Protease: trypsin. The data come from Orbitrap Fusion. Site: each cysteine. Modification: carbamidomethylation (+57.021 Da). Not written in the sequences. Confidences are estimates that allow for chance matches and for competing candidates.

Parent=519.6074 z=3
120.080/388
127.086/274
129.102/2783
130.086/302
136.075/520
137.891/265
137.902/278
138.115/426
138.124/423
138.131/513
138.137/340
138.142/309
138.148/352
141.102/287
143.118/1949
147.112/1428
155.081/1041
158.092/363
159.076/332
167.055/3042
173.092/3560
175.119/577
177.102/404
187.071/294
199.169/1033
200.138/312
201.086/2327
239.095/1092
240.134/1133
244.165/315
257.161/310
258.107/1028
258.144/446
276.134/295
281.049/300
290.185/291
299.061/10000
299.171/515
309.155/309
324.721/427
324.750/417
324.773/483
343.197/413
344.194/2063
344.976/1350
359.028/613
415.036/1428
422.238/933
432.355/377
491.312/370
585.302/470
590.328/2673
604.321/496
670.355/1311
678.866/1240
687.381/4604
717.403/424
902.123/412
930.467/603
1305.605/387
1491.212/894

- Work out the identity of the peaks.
  687.381 = y6 | 173.092 = a2 | 129.102 = y1-H2O | 590.328 = y5 | 201.086 = b2 | 344.194 = y6++ | 147.112 = y1 | 670.355 = y6-NH3 | 678.866 = y12++ | 258.107 = b3 | 422.238 = y3 | 930.467 = y8 | 299.171 = GIQ internal | 585.302 = y10-NH3++ | 258.144 = y2-NH3 | 120.080 = immonium F | 257.161 = y2-H2O | 130.086 = y1-NH3

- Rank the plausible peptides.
  1. AEGIQKNEPPAFQK | very high

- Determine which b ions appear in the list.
  b2 and b3.

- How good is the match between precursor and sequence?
  Against the calculated m/z of 519.6071, the error is +0.6 ppm.

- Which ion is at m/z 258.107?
  At m/z 258.107 the ion is b3, which denotes the first 3 residues (AEG), charge 1+.